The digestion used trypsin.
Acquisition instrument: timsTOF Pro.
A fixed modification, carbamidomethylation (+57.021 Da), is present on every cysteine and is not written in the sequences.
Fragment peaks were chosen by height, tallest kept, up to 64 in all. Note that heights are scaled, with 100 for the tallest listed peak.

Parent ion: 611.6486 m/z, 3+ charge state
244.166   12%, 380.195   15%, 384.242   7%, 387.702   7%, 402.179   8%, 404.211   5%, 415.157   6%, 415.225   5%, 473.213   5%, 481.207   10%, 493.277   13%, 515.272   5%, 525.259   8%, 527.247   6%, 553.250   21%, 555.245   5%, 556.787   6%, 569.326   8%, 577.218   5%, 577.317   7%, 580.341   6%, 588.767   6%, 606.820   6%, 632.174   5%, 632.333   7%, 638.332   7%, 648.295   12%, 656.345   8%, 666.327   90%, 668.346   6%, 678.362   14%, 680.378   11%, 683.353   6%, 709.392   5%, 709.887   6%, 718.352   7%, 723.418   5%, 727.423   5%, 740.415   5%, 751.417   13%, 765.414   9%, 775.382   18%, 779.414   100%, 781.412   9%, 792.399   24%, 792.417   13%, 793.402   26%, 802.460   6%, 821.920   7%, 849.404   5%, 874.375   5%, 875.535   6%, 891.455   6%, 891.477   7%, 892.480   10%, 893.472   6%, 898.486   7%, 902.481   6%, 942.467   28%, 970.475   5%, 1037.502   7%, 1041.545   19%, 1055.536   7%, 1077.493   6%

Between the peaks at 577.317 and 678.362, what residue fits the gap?
For a gap of 101.045, the match is threonine (T), with residue mass 101.048.

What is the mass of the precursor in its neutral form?
That works out to 1831.924 Da: (m/z − 1.00728) × 3.

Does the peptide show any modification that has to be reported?
Yes, namely acetylation on the N-terminus.

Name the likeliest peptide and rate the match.
[+42.0106]-MLEHLIYVNTWFPK
Estimated probability: 0.99

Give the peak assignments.
779.41 [b6], 666.33 [b5], 942.47 [b7], 792.40 [y6], 553.25 [b4], 1041.55 [b8], 775.38 [y6-NH3], 380.20 [LEH internal], 678.36 [y5], 493.28 [LEHL internal], 751.42 [a6], 244.17 [y2], 402.18 [NTW internal], 577.32 [y4], 632.33 [y10-NH3 2+], 1037.50 [y8-NH3], 387.70 [y6-H2O 2+], 821.92 [y13-NH3 2+], 638.33 [a5], 891.48 [y7], 709.39 [y11 2+]

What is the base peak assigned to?
m/z 779.414 corresponds to b6, i.e. the first 6 residues (MLEHLI), charge 1+.

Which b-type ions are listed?
b4, b5, b6, b7 and b8.